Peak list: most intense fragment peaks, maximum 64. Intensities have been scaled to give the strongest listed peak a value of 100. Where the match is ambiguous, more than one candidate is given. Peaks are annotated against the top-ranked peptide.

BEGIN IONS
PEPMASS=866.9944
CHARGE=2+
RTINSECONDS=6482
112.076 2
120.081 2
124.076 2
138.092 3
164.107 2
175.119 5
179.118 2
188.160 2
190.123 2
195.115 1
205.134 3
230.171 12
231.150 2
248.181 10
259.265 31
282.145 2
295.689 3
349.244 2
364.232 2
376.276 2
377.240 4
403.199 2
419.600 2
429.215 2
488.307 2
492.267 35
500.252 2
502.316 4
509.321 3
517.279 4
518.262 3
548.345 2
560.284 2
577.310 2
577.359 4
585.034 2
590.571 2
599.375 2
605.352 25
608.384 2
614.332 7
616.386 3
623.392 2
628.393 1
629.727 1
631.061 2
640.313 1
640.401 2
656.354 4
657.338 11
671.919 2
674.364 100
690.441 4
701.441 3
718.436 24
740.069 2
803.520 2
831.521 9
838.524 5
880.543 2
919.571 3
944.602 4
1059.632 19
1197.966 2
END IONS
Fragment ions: {"y1+ +R": 175.119, "y5+": 577.310, "y6+ +P": 674.364, "b1+ +[+229.1629]-F": 377.240, "b2+ +D": 492.267, "b3+ +L": 605.352, "b4+ +I": 718.436, "b5+ +I": 831.521, "b6+ +L": 944.602, "b7+ +D": 1059.632, "y5-NH3+": 560.284, "y6-H2O+": 656.354, "y6-NH3+": 657.338, "a1+": 349.244, "a3+": 577.359, "a4+": 690.441, "a5+": 803.520, "internal PP": 195.115, "internal PPS": 282.145, "internal PSFA": 403.199, "internal PPSF": 429.215, "internal PPSFA": 500.252, "immonium F": 120.081, "cleaved tag": 230.171}
Hits: {"[+229.1629]-FDLIILDPPSFAR": "99%"}
Precursor mass error: -1.2 ppm
Intensity explained: 68%
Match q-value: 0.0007
Protein's organism: Bacillus subtilis
Observed mass: 1731.974 Da

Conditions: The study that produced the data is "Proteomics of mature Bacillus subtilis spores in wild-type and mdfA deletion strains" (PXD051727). The biological material was derived from Bacillus subtilis PY79. Proteins were proteolysed with trypsin. The data come from Orbitrap Fusion.